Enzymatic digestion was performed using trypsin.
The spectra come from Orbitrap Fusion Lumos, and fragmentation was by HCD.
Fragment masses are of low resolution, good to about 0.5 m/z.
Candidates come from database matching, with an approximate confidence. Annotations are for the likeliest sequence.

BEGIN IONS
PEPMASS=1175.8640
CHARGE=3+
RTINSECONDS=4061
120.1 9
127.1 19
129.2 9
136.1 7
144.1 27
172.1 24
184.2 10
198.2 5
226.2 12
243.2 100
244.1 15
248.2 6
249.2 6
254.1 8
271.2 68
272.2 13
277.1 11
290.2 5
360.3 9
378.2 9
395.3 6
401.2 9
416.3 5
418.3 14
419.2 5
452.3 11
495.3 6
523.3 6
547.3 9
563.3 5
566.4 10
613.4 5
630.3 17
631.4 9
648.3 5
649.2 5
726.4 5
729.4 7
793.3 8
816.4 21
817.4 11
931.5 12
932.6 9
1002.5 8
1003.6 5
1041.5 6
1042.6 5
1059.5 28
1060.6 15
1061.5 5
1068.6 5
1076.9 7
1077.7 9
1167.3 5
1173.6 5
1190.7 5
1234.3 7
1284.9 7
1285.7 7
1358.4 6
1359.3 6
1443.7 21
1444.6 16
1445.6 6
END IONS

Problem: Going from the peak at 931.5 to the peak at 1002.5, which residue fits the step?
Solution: The step is 71.0; alanine (A) has residue mass 71.0 and matches it.

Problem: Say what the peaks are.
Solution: 248.2 (y2), 395.3 (y3), 198.2 (y3(2+)), 452.3 (y4), 566.4 (y5), 729.4 (y6), 816.4 (y7), 931.5 (y8), 1002.5 (y9), 1443.7 (y14), 1076.9 (y19(2+)), 1190.7 (y21(2+)), 1284.9 (y23(2+)), 1358.4 (y24(2+)), 172.1 (b1), 271.2 (b2), 418.3 (b3), 547.3 (b4), 648.3 (b5), 129.2 (y1-H2O), 378.2 (y3-NH3), 254.1 (b2-NH3), 401.2 (b3-NH3), 793.3 (b6-H2O), 144.1 (a1), 243.2 (a2), 630.3 (b5-H2O or y12(2+)), 1059.5 (y10 or b8), 120.1 (imm. F), 136.1 (imm. Y), 419.2 (b3 isotope), 817.4 (y7 isotope), 932.6 (y8 isotope), 1003.6 (y9 isotope), 1444.6 (y14 isotope)

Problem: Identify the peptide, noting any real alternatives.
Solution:
- (cam)-NVFETYFTSNIYEEC(cam)KPSSIGADSYNGFTK (confidence 90%)

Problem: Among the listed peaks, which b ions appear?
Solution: b1, b2, b3, b4 and b5.

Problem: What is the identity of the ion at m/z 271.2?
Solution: m/z 271.2 is labelled b2, which refers to the first 2 residues (NV), charge 1+.

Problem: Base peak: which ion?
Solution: Ion: a2. m/z: 243.2. Corresponds to the first 2 residues (NV), charge 1+, minus CO.

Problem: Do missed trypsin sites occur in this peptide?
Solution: There are none.